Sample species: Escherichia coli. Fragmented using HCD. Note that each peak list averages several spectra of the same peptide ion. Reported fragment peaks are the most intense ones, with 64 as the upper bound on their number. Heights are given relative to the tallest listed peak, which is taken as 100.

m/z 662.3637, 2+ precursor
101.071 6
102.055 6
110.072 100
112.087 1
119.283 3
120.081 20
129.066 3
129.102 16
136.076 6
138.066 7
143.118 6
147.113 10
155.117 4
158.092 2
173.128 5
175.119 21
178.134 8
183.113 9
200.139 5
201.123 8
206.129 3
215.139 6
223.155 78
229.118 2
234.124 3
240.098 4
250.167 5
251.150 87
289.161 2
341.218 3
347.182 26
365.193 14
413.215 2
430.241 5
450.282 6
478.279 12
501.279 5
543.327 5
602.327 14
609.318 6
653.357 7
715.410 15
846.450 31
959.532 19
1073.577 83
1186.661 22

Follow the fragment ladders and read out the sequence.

Neutral precursor mass: 1322.713 Da, from m/z 662.3637 at charge 2+.

The y-ion series, read from the C-terminus, with a start of 19.018 (water plus a proton):
y1 175.119: +156.101 = R
y? 430.241: +255.122 = residues not identified by this step
y? 501.279: +71.038 = A
y? 602.327: +101.048 = T
y? 715.410: +113.083 = L/I
y? 846.450: +131.040 = M
y? 959.532: +113.082 = L/I
y? 1073.577: +114.045 = N
y? 1186.661: +113.084 = L/I
MH+ minus the last y ion: 137.06 = H

b series | from N-terminus | start H+ (1.007):
b2 251.150: +250.143 = a gap consistent with H + L/I
b3 365.193: +114.043 = N
b4 478.279: +113.086 = L/I
b5 609.318: +131.039 = M

Reading, N- to C-terminus: HLNLMLTA<gap 255.122>R (unresolved stretches are given as masses). L stands for leucine or isoleucine, which have the same mass.

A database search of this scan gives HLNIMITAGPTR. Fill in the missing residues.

255.122: GPT, 255.122 by calculation
Its calculated mass is 1322.713 Da, and the precursor gives 1322.713.

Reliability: 0.99
Marked peaks:
110.072  Imm-H
251.150  b(2)
1073.577  y(10)
223.155  a(2)
846.450  y(8)
347.182  b(3)-H2O
1186.661  y(11)
175.119  y(1)
959.532  y(9)
715.410  y(7)
602.327  y(6)
365.193  b(3)
478.279  b(4)
653.357  prec-H2O++
609.318  b(5)
450.282  a(4)
215.139  internal-IT
101.071  internal-AG-CO
501.279  y(5)
430.241  y(4)
341.218  internal-LNI
129.066  internal-AG
158.092  y(1)-NH3
413.215  y(4)-NH3
112.087  Imm-R-NH3